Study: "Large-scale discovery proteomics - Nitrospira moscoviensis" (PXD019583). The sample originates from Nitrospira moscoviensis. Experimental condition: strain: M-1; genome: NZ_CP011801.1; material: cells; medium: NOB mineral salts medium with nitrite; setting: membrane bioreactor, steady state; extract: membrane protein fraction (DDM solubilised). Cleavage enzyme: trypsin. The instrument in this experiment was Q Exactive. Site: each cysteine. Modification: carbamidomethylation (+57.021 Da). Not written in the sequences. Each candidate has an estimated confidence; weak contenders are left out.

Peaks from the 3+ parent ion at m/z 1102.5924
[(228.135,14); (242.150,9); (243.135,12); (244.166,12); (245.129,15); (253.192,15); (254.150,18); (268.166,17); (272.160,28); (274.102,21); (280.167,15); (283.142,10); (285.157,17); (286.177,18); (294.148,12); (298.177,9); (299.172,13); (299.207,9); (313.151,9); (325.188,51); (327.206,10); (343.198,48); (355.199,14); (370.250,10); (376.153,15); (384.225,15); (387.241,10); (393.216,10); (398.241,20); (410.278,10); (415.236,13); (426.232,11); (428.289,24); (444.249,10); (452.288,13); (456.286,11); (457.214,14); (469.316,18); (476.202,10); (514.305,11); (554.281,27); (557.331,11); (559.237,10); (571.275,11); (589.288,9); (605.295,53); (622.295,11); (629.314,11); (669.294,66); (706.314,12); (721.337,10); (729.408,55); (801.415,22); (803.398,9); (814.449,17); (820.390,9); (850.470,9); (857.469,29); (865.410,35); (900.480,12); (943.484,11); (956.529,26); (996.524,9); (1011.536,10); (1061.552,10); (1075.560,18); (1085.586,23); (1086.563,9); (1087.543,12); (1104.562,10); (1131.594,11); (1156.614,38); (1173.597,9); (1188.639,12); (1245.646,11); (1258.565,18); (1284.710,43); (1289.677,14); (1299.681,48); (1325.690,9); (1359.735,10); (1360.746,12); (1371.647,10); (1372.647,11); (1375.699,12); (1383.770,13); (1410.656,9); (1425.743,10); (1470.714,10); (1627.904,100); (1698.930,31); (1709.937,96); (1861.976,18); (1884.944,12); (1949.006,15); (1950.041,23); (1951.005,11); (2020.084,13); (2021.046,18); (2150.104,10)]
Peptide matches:
- ALTGITTASDILEASYAPFVKAEVQPASWLR (prob. 0.98)
Modified residues: none | Calculated monoisotopic mass: 3304.7343 Da | Error: +6.4 ppm | Explained intensity: 40% | Backbone bonds with an ion: 18 of 30 | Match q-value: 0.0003 | Precursor neutral mass: 3304.755 Da
Labelled peaks:
* 1627.904 = y14
* 729.408 = b8
* 325.188 = b4-18
* 343.198 = b4
* 1284.710 = y11
* 1156.614 = y10
* 1698.930 = y15
* 857.469 = y7
* 272.160 = y4-18^2
* 956.529 = y8
* 428.289 = a5
* 1085.586 = y9
* 274.102 = int ASD
* 1861.976 = y16
* 286.177 = b3
* 1075.560 = b21^2
* 268.166 = b3-18
* 814.449 = y14^2
* 1949.006 = y17
* 2020.084 = y18
* 1383.770 = y12
* 415.236 = int APFV
* 557.331 = b6
* 1131.594 = y20^2
* 456.286 = b5
* 1245.646 = y22^2
* 1425.743 = y26^2
* 2150.104 = b21
* 299.207 = int VKA